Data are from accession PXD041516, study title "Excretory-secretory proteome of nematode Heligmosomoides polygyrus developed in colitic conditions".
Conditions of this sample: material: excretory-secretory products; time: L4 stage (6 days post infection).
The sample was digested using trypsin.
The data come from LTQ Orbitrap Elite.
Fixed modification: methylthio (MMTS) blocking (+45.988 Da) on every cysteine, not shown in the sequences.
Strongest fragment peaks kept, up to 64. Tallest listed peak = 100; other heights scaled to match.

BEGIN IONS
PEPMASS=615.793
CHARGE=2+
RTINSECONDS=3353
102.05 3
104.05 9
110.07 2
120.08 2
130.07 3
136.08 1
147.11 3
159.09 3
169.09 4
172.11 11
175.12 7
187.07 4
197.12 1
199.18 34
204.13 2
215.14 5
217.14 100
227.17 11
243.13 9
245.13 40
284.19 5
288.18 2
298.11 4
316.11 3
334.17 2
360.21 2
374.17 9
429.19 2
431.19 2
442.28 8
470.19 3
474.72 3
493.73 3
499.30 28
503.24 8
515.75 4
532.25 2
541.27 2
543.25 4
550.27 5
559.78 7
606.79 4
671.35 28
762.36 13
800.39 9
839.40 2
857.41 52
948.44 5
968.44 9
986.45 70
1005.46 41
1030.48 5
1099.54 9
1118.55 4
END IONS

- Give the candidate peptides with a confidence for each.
  - MLEGEGDGPGLR, 99%

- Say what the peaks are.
  175.12 [y1]; 442.28 [y4]; 499.30 [y5]; 671.35 [y7]; 800.39 [y8]; 857.41 [y9]; 986.45 [y10]; 493.73 [y10++]; 1099.54 [y11]; 550.27 [y11++]; 245.13 [b2]; 374.17 [b3]; 431.19 [b4]; 839.40 [y9-H2O]; 968.44 [y10-H2O]; 541.27 [y11-H2O++]; 217.14 [a2]; 606.79 [p-H2O++]; 187.07 [internal EG]; 215.14 [internal LE-CO]; 243.13 [internal LE]; 316.11 [internal EGE]; 102.05 [E immonium]; 104.05 [M immonium]
Probable second peptide in the scan: IIGWGEEDGKK, charge 2, m/z 616.32; its peaks: 762.36 [y7]; 948.44 [y8]; 1005.46 [y9]; 1118.55 [y10]